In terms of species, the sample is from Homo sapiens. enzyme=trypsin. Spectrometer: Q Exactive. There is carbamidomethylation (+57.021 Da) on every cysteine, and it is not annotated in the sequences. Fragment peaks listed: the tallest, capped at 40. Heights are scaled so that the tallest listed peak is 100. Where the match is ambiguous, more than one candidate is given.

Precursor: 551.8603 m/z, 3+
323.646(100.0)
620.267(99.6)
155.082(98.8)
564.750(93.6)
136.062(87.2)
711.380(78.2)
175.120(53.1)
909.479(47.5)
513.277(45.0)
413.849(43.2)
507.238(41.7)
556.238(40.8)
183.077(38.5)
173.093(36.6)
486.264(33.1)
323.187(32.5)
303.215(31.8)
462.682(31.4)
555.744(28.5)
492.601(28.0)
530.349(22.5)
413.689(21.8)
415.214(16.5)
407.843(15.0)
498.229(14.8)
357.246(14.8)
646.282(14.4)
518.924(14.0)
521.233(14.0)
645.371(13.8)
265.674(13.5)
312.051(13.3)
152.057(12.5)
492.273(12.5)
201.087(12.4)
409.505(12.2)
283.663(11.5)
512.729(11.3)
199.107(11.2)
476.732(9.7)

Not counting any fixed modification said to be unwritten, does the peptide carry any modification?
Yes; phosphorylation on S5 and phosphorylation on S7.

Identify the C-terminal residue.
Arginine (R)

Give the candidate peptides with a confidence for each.
EAEDS(ph)DS(ph)DDNIKR
Reliability: 0.99

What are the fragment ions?
m/z 175.12: y(1)
m/z 303.22: y(2)
m/z 530.35: y(4)
m/z 265.67: y(4)++
m/z 645.37: y(5)
m/z 323.19: y(5)++
m/z 201.09: b(2)
m/z 415.21: y(7)-H3PO4++
m/z 183.08: b(2)-H2O
m/z 173.09: a(2)

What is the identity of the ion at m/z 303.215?
You are looking at y(2) at m/z 303.215, which corresponds to the last 2 residues (KR), charge 1+.

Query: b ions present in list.
b2.